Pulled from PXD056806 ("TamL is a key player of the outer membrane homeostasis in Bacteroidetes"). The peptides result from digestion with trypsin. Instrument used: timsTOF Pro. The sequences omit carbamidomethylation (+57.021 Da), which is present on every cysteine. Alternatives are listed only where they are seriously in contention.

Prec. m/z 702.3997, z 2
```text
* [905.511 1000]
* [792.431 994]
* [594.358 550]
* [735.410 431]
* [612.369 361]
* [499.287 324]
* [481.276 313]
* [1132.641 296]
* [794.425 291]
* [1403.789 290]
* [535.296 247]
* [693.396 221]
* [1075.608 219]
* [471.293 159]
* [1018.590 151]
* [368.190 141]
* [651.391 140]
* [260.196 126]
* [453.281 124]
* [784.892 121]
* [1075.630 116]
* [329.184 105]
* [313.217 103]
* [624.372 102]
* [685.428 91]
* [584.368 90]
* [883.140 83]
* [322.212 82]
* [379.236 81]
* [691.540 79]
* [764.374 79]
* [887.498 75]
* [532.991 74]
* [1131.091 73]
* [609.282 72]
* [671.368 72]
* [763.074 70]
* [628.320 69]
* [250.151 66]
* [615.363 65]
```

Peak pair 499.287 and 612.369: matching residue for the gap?
Taking the difference yields 113.082, in agreement with leucine or isoleucine (L/I), residue mass 113.084.

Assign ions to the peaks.
905.511	y9
792.431	y8
594.358	b7-H2O
735.410	y7
612.369	b7
499.287	b6
481.276	b6-H2O
1132.641	y12
1403.789	precursor
535.296	y5
693.396	precursor-H2O(2+)
1075.608	y11
471.293	a6
1018.590	y10
368.190	b5-H2O
651.391	b8-H2O
260.196	y2
329.184	b4
887.498	y9-H2O

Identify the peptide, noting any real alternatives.
GTLGGLLGTVSGMIK (99%)

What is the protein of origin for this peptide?
Outer membrane transport energization protein ExbB (SAMN05444388_11113, A0A1M5T6X2), residues 185 to 199 (shared; other genes: 1).

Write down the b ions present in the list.
b4, b6 and b7.